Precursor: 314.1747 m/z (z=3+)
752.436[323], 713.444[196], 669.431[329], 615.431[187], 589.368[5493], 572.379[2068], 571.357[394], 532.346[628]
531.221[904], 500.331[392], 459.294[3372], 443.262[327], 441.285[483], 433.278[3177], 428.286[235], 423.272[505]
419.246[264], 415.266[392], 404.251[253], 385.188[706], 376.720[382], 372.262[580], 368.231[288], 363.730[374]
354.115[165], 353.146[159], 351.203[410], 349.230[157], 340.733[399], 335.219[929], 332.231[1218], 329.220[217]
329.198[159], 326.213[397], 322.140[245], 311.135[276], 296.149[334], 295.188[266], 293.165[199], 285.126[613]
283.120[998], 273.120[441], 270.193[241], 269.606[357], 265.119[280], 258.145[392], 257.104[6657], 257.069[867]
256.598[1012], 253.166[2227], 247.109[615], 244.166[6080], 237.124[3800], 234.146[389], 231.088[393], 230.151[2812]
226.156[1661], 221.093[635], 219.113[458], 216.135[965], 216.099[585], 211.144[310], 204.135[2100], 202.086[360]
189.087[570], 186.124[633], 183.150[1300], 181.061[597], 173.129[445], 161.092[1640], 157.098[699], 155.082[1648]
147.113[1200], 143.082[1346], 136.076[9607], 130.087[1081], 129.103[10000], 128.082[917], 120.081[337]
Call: STYGVTKGK
Assignment confidence: high
Mods: none | Formula: C41H69N11O14 | Monoisotopic mass: 939.5025 Da | Share of listed intensity explained: 42% | Bond coverage: 7 of 8 | From protein: Heterogeneous nuclear ribonucleoprotein U-like protein 2 (HNRNPUL2, Q1KMD3) | Residues: 283-291 | Precursor neutral mass: 939.502 Da | Residues whose order the peaks leave open: S1-T2
Fragment assignments: 147.113 y1, 204.135 y2, 332.231 y3, 433.278 y4, 532.346 y5, 589.368 y6, 295.188 y6++, 752.436 y7, 376.720 y7++, 189.087 b2, 129.103 y1-H2O, 130.087 y1-NH3, 186.124 y2-H2O, 415.266 y4-H2O, 571.357 y6-H2O, 161.092 a2, 258.145 int GVT, 322.140 int TYG, 329.220 int VTK, 136.076 immonium Y

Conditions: The sample derives from Homo sapiens. The sample: material: lung tumor tissue; clinical group: non-small cell lung carcinoma; extract: MHC class I immunoprecipitation (W6/32), eluted peptides. Was there a digestion step? No, the peptides were measured without protease treatment. MS instrument: orbitrap.